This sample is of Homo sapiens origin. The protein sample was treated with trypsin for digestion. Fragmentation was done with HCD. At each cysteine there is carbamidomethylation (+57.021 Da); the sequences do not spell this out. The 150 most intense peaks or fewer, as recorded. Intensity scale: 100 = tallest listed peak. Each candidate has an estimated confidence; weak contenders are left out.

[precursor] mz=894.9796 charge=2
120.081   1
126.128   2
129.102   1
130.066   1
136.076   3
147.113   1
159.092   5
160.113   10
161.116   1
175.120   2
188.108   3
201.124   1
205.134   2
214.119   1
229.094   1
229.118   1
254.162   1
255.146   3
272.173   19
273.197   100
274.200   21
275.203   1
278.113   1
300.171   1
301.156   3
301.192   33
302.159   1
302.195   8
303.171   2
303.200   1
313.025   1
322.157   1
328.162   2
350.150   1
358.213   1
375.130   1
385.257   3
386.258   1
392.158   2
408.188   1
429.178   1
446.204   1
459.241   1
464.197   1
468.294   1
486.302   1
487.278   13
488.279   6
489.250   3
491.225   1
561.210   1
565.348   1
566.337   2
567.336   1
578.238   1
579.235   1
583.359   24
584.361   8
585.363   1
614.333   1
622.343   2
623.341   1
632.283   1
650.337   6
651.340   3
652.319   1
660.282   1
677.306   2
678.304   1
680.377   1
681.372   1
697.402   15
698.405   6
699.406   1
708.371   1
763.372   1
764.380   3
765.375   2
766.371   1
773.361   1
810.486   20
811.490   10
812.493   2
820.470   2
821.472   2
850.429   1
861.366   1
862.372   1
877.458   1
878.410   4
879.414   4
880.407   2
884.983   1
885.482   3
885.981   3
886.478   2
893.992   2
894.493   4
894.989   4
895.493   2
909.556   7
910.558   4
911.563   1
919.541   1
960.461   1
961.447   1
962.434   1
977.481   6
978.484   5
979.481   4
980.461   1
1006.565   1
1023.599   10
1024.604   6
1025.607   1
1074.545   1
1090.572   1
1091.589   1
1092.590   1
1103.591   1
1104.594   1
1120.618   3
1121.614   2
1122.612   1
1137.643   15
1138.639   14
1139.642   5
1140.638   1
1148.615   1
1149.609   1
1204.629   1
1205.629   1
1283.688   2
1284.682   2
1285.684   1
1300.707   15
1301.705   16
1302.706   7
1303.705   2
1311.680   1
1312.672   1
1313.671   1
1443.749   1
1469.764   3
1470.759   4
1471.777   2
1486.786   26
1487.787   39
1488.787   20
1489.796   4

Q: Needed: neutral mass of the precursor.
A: 1787.945 Da, the result of (m/z minus 1.00728) times 2.

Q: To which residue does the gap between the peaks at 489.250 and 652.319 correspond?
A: The peaks are 163.069 apart, matching tyrosine (Y) with residue mass 163.063.

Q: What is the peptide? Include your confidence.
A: {"[Acetyl]-FIWYNNVINPTLPR": "secure, 99%"}

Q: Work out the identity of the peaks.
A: 120.08 -> immonium F | 136.08 -> immonium Y | 159.09 -> immonium W | 175.12 -> y1 | 214.12 -> int NV | 229.09 -> int NN | 254.16 -> y2-H2O | 255.15 -> y2-NH3 | 272.17 -> y2 | 278.11 -> int YN | 300.17 -> int IW | 303.17 -> b2 | 322.16 -> int WY-CO | 328.16 -> int NNV | 350.15 -> int WY | 385.26 -> y3 | 386.26 -> y3 13C | 392.16 -> int YNN | 464.20 -> int WYN | 468.29 -> y4-H2O | 486.30 -> y4 | 489.25 -> b3 | 491.23 -> int YNNV | 565.35 -> y5-H2O | 566.34 -> y5-NH3 | 567.34 -> y5-NH3 13C | 578.24 -> int WYNN | 583.36 -> y5 | 584.36 -> y5 13C | 585.36 -> y5 13C2 | 652.32 -> b4 | 680.38 -> y6-NH3 | 697.40 -> y6 | 698.41 -> y6 13C | 699.41 -> y6 13C2 | 810.49 -> y7 | 811.49 -> y7 13C | 812.49 -> y7 13C2 | 909.56 -> y8 | 910.56 -> y8 13C | 911.56 -> y8 13C2 | 1006.57 -> y9-NH3 | 1023.60 -> y9 | 1024.60 -> y9 13C | 1025.61 -> y9 13C2 | 1074.55 -> b8-H2O | 1120.62 -> y10-NH3 | 1121.61 -> y10-NH3 13C | 1122.61 -> y10-NH3 13C2 | 1137.64 -> y10 | 1138.64 -> y10 13C | 1139.64 -> y10 13C2 | 1140.64 -> y10 13C3 | 1283.69 -> y11-NH3 | 1284.68 -> y11-NH3 13C | 1285.68 -> y11-NH3 13C2 | 1300.71 -> y11 | 1301.71 -> y11 13C | 1302.71 -> y11 13C2 | 1303.71 -> y11 13C3 | 1469.76 -> y12-NH3 | 1470.76 -> y12-NH3 13C | 1486.79 -> y12 | 1487.79 -> y12 13C | 1488.79 -> y12 13C2 | 1489.80 -> y12 13C3